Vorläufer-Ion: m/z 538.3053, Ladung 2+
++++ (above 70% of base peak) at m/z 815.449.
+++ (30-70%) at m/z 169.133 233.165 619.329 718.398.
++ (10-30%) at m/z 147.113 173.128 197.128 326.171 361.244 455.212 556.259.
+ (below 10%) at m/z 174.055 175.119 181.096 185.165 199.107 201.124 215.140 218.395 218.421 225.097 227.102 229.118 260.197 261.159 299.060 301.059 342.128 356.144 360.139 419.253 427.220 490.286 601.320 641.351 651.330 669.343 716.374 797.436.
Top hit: FLPVEETLK
Certainty: very strong
Could also be: none found
Modifications: none | Molecular formula: C51H82N10O15 | Calculated mass: 1074.5961 Da | Error: -0.1 ppm | Explained intensity: 84% | From protein: RNA polymerase II-associated factor 1 homolog (PAF1, Q8N7H5) | Position in protein: 261-269 | Neutral mass: 1074.596 Da | Order taken from the database: F1-L2
Assigned peaks: 147.113 y1; 169.133 internal PV-CO; 197.128 internal PV; 201.124 internal VE-CO; 215.140 internal TL; 229.118 internal VE; 233.165 a2; 260.197 y2; 261.159 b2; 326.171 internal PVE; 342.128 internal EET-H2O; 360.139 internal EET; 361.244 y3; 455.212 internal PVEE; 490.286 y4; 556.259 internal PVEET; 601.320 y5-H2O; 619.329 y5; 669.343 internal PVEETL; 718.398 y6; 797.436 y7-H2O; 815.449 y7

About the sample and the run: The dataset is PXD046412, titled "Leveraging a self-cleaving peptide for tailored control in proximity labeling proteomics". Biological source: Homo sapiens. Proteins were cut into peptides with trypsin. Recorded on Q Exactive HF. Processing: isotope clusters collapsed and converted to charge 1; other peaks left as measured.